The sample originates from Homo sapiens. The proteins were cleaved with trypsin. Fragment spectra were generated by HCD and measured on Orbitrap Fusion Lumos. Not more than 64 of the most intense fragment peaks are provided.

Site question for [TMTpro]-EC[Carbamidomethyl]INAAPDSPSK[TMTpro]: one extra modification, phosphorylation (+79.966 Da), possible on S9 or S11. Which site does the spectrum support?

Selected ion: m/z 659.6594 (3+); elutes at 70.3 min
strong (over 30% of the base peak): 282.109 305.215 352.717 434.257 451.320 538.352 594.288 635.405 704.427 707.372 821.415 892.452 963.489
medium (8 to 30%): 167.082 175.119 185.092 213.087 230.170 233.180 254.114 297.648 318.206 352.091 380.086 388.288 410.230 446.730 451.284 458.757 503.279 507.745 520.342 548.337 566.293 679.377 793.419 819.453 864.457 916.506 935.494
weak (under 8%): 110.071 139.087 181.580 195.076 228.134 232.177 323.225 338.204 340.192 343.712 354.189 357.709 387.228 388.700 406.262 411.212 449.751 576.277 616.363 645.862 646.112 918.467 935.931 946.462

Answer: S9 ([TMTpro]-EC[Carbamidomethyl]INAAPDS[Phospho]PSK[TMTpro]). Localization to S9 is in line with y3^2+ at 318.206, y2 at 538.352 and y3 at 635.405; localization to S11 is not.

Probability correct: 99%
Ions assigned:
int(PS-H2O) 167.082
int(PS) 185.092
int(PD) 213.087
int(IN) 228.134
cleaved tag 305.215
y3^2+ 318.206
int(S[Phospho]PS) 352.091
y4-H3PO4^2+ 352.717
int(PDS[Phospho]) 380.086
a1 406.262
y5-H3PO4^2+ 410.230
b1 434.257
y1 451.320
y6-H3PO4^2+ 458.757
y6^2+ 507.745
y2-H2O 520.342
y2 538.352
a2 566.293
b2-H2O 576.277
b2 594.288
y3 635.405
a3 679.377
y4-H3PO4 704.427
b3 707.372
a4 793.419
y5-H3PO4 819.453
b4 821.415
a5 864.457
b5 892.452
y6-H3PO4 916.506
a6 935.494
b6-NH3 946.462
b6 963.489